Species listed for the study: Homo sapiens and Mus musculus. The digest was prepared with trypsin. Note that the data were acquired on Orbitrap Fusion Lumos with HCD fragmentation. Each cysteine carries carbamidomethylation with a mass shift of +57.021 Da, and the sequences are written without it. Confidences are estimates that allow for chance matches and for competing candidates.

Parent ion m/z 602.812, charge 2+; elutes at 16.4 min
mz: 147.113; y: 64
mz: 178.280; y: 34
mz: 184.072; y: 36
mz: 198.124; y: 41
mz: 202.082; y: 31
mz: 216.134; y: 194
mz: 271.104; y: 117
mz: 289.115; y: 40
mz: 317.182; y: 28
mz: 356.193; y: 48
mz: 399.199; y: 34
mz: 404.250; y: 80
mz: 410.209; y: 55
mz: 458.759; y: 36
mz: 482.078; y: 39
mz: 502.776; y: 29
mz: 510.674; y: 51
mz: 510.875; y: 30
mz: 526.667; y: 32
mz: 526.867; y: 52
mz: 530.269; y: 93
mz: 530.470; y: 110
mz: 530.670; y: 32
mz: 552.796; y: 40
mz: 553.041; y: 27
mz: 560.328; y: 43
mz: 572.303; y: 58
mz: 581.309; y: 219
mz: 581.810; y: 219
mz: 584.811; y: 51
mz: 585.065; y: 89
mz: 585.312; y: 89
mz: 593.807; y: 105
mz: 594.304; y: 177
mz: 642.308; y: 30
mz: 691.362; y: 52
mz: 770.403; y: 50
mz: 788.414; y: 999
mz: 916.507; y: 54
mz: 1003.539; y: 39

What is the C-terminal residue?
Lysine [K].

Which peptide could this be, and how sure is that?
[Carbamyl]-GTSKPGTESGLK - 85%

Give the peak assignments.
y1	147.113
b2-H2O	184.072
internal SK-H2O	198.124
b2	202.082
internal SK	216.134
b3-H2O	271.104
b3	289.115
internal TSK	317.182
b4-H2O	399.199
y4	404.250
y9++	458.759
y11++	552.796
prec-H2O++	593.807
prec-NH3++	594.304
y7	691.362
y8-H2O	770.403
y8	788.414
y9	916.507
y10	1003.539

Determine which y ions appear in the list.
y1, y4, y7, y8, y9, y10 and y11.

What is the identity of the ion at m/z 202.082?
The signal at m/z 202.082 corresponds to b2, namely the first 2 residues (GT), charge 1+.

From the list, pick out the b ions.
b2 and b3.

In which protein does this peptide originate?
Leucine zipper protein 1 (LUZP1, Q86V48, Homo sapiens), residues 490 to 501.